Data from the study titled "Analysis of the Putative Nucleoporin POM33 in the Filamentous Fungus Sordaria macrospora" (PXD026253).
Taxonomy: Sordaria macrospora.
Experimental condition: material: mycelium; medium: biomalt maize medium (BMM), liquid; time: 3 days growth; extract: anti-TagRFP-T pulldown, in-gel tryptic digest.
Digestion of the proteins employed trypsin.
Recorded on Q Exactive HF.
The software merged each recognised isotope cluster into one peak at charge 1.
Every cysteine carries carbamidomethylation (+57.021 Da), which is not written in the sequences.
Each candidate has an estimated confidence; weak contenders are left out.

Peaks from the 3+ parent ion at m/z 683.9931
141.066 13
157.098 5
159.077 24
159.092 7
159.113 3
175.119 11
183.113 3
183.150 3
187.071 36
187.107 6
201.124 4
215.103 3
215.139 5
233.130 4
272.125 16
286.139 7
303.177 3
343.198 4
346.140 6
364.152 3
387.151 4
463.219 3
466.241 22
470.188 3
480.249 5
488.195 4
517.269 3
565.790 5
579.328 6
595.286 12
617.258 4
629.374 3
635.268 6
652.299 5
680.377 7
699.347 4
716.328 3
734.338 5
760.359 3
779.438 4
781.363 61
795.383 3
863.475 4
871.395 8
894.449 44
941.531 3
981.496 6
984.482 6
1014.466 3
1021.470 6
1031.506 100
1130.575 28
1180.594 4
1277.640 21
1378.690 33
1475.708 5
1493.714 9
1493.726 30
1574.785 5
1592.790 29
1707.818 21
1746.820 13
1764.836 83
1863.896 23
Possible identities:
1. GEVGDVDTFVHIWEYQR	99%
Modifications: none
Formula: C93H132N24O29
Precursor mass error: -0.8 ppm
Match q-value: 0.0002
Species: Sordaria macrospora
Neutral mass: 2048.957 Da
Residues the ladder does not order: G1-E2
Fragment annotation:
1031.506: y7
1764.836: y14
781.363: y5
894.449: y6
187.071: b2
1378.690: y10
1592.790: y12
1130.575: y8
159.077: a2
1863.896: y15
466.241: y3
1277.640: y9
1707.818: y13
272.125: VGD internal
1746.820: y14-H2O
595.286: y4
175.119: y1
1493.714: y11
286.139: b3
159.092: immonium W
346.140: DTF-H2O internal
187.107: DV-CO internal
1574.785: y12-H2O
1475.708: y11-H2O
565.790: y8^2
157.098: VG internal
387.151: GDVD internal
215.103: DV internal
463.219: VDTF internal
364.152: DTF internal
303.177: y2